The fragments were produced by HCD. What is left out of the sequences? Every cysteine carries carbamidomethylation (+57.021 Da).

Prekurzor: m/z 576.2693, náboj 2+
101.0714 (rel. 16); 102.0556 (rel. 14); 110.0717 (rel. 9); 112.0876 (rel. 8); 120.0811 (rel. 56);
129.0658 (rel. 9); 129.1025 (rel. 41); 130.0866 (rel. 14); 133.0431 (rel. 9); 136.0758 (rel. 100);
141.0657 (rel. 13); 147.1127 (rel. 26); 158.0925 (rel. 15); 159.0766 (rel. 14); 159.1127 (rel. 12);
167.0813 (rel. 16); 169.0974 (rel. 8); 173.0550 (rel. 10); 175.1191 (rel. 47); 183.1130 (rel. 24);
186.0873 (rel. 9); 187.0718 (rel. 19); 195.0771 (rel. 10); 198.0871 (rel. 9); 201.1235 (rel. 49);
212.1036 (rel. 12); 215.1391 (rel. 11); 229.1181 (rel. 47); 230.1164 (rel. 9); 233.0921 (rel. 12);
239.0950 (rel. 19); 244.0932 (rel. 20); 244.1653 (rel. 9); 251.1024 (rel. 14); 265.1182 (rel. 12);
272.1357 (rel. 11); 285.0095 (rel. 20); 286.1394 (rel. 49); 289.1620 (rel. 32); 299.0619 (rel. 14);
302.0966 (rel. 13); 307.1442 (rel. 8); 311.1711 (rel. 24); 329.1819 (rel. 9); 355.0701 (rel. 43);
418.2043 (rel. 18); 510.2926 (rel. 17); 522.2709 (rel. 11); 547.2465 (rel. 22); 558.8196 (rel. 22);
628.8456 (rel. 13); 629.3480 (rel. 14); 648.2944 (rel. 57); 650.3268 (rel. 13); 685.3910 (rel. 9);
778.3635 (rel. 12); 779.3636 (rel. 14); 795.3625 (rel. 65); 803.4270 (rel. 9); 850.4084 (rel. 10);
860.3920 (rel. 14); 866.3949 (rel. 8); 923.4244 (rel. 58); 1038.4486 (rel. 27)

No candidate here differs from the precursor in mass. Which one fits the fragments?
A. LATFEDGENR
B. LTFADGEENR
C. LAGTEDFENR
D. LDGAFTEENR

(D)
Matched b and y ions by option: 4 for A, 6 for B, 4 for C and 11 for D.

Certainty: firm
Identified fragments: 175.1191 = y1, 289.1620 = y2, 418.2043 = y3, 547.2465 = y4, 648.2944 = y5, 795.3625 = y6, 866.3949 = y7, 923.4244 = y8, 1038.4486 = y9, 229.1181 = b2, 286.1394 = b3, 158.0925 = y1-NH3, 272.1357 = y2-NH3, 201.1235 = a2, 101.0714 = GA-CO internal, 129.0658 = GA internal, 173.0550 = DG internal, 244.0932 = EN internal, 102.0556 = immonium E, 112.0876 = immonium R-NH3, 120.0811 = immonium F